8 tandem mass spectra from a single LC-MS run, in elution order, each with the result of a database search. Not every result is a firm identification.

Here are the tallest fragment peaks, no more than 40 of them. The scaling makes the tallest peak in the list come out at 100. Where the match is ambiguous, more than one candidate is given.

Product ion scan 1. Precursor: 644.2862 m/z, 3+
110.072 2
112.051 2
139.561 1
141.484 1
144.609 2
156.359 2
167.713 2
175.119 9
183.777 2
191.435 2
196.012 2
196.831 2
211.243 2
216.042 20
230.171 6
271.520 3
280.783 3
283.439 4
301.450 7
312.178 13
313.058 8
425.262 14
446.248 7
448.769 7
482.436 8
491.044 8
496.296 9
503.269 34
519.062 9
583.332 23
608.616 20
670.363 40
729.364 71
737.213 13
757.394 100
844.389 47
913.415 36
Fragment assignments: Imm-H at 110.07, y1 at 175.12, Imm-Y(ph) at 216.04, intact tag at 230.17, y2 at 312.18, y3 at 425.26, b2 at 446.25, y4 at 496.30, b3 at 503.27, y5 at 583.33, y6 at 670.36, b5 at 729.36, y7 at 757.39, b6 at 844.39, b7-H2O at 913.42
Match: [TMT6plex]-DTGPEDSY[Phospho]SSSAIHR
Estimated probability: 55%
Also possible: [TMT6plex]-DTGPEDS[Phospho]YSSSAIHR (confidence 40%)
Positional isomers that this scan does not fully resolve.
Neutral mass: 1929.837 Da

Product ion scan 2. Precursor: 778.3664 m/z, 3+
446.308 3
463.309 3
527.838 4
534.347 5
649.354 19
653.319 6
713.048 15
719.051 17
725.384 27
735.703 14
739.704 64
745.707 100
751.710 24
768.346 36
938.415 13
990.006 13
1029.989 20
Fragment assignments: y4^2 at 446.31, y2 at 463.31, y3 at 534.35, y6^2 at 649.35, b3 at 653.32, precursor-H3PO4^3 at 745.71, b4 at 768.35, b6-H3PO4 at 938.42
Match: [TMT6plex]-YMEDST[Phospho]YY[Phospho]K[TMT6plex]ASK[TMT6plex]
Estimated probability: 40%
Also possible: [TMT6plex]-YMEDST[Phospho]Y[Phospho]YK[TMT6plex]ASK[TMT6plex] (confidence 25%); [TMT6plex]-YMEDSTY[Phospho]Y[Phospho]K[TMT6plex]ASK[TMT6plex] (confidence 10%); [TMT6plex]-YMEDS[Phospho]TY[Phospho]YK[TMT6plex]ASK[TMT6plex] (confidence 10%)
Positional isomers that this scan does not fully resolve.
Neutral mass: 2332.077 Da

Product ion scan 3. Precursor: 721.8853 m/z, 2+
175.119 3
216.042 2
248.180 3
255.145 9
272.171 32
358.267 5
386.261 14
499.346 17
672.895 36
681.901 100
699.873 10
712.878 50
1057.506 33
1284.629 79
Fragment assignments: y1 at 175.12, Imm-Y(ph) at 216.04, y2-NH3 at 255.15, y2 at 272.17, a2 at 358.27, b2 at 386.26, b3 at 499.35, precursor-H3PO4^2 at 672.90, precursor-H2O^2 at 712.88, y8 at 1057.51
Match: [TMT6plex]-GVISY[Phospho]QTLPR
Estimated probability: 85%
Neutral mass: 1441.756 Da
Residues the ladder does not order: G1-V2, S4-L8

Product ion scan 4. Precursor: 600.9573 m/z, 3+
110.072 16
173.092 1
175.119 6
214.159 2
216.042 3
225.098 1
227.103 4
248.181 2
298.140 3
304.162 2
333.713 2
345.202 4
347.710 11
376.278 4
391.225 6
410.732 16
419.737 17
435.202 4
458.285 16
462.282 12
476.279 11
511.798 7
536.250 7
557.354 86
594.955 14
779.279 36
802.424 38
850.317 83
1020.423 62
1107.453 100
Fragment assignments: Imm-H at 110.07, y1 at 175.12, Imm-Y(ph) at 216.04, HS internal at 225.10, y2 at 304.16, b1 at 345.20, b4^2 at 347.71, b5^2 at 391.23, b6-H2O^2 at 410.73, b6^2 at 419.74, y3 at 435.20, b2 at 458.29, b7^2 at 476.28, b8^2 at 511.80, y4 at 536.25, b3 at 557.35, precursor-H2O^3 at 594.96, y5 at 779.28, y6 at 850.32, y8 at 1020.42, y9 at 1107.45
Match: [TMT6plex]-DIVHSGLAY[Phospho]TMER
Estimated probability: 99%
Neutral mass: 1799.850 Da
Residues the ladder does not order: none

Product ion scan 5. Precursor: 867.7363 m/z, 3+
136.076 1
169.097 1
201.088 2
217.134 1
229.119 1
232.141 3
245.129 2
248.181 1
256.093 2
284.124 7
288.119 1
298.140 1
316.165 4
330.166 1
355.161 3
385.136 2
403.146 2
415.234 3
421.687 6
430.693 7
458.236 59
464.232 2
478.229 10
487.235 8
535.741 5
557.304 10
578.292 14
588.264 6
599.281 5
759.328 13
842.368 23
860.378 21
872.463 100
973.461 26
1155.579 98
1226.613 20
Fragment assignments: Imm-Y at 136.08, AP internal at 169.10, AE internal at 201.09, PF-CO internal at 217.13, ID internal at 229.12, y2 at 232.14, PF internal at 245.13, PAD internal at 284.12, SAE internal at 288.12, EAP internal at 298.14, PFA internal at 316.17, TID internal at 330.17, APAD internal at 355.16, DSAE internal at 403.15, PFAV internal at 415.23, y4 at 458.24, y5 at 557.30, y11^2 at 578.29, PADPFA internal at 599.28, b4 at 759.33, b5-H2O at 842.37, b5 at 860.38, y8 at 872.46, b6 at 973.46, y11 at 1155.58, y12 at 1226.61
Match: [TMT6plex]-SAY[Phospho]QTIDSAEAPADPFAVPEGR
Estimated probability: 90%
Neutral mass: 2600.187 Da
Residues the ladder does not order: S1-Q4, D7-E10, P12-D14, P15-A17, P19-E20, G21-R22

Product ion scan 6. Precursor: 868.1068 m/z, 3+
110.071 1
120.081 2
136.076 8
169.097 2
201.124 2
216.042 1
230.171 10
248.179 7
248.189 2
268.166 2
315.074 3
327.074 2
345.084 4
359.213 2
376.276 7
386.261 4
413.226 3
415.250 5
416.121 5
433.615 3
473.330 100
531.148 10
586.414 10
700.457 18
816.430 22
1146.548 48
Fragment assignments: Imm-Y at 136.08, Imm-Y(ph) at 216.04, intact tag at 230.17, Y[Phospho]A internal at 315.07, TY[Phospho]-H2O internal at 327.07, TY[Phospho] internal at 345.08, b1 at 359.21, y1 at 376.28, TY[Phospho]A internal at 416.12, y2 at 473.33, TY[Phospho]AD internal at 531.15, y3 at 586.41, y4 at 700.46, b5 at 816.43, b8 at 1146.55
Match: [TMT6plex]-EITQDTNDITY[Phospho]ADLNLPK[TMT6plex]
Estimated probability: 75%
Also possible: [TMT6plex]-EITQDTNDIT[Phospho]YADLNLPK[TMT6plex] (confidence 15%)
Positional isomers that this scan does not fully resolve.
Neutral mass: 2601.299 Da

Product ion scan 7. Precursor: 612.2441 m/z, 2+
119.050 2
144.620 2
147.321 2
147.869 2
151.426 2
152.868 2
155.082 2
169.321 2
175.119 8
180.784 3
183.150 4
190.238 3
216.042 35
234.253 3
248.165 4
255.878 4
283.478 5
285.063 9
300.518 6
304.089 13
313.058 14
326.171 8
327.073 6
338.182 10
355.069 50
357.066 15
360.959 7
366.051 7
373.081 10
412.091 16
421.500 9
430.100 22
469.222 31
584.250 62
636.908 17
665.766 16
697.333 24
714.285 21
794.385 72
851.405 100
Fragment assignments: GP internal at 155.08, y1 at 175.12, Imm-Y(ph) at 216.04, PLD internal at 326.17, y2 at 338.18, b2-H2O at 355.07, b2 at 373.08, b3-H2O at 412.09, b3 at 430.10, y3 at 469.22, y4 at 584.25, y5 at 697.33, y6 at 794.39, y7 at 851.41
Match: [Acetyl]-SY[Phospho]GPLDMYR
Estimated probability: 99%
Neutral mass: 1222.474 Da
Residues the ladder does not order: S1-Y2

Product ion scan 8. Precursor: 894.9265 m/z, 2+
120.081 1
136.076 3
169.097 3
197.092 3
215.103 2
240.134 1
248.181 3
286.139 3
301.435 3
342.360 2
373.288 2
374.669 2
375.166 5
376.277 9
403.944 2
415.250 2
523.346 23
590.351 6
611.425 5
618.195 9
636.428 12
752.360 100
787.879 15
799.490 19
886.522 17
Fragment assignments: Imm-F at 120.08, Imm-Y at 136.08, AP internal at 169.10, b2-H2O at 197.09, b2 at 215.10, b3 at 286.14, y1 at 376.28, y2 at 523.35, PY[Phospho]NY internal at 618.20, y3 at 636.43, y9^2 at 752.36, y10^2 at 787.88, y4 at 799.49, y5 at 886.52
Match: [Acetyl]-ATAPY[Phospho]NYSYIFK[TMT6plex]
Estimated probability: 80%
Also possible: [Acetyl]-ATAPYNY[Phospho]SYIFK[TMT6plex] (confidence 20%)
Positional isomers that this scan does not fully resolve.
Neutral mass: 1787.838 Da

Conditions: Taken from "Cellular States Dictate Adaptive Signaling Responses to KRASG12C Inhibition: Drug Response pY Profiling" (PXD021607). Sample origin: Homo sapiens. Experimental condition: material: KRAS G12C lung cancer cell lines; genotype: KRAS G12C; extract: phosphotyrosine peptide enrichment (anti-pY-1000 and IMAC). The peptides result from digestion with trypsin. These spectra were measured on Q Exactive.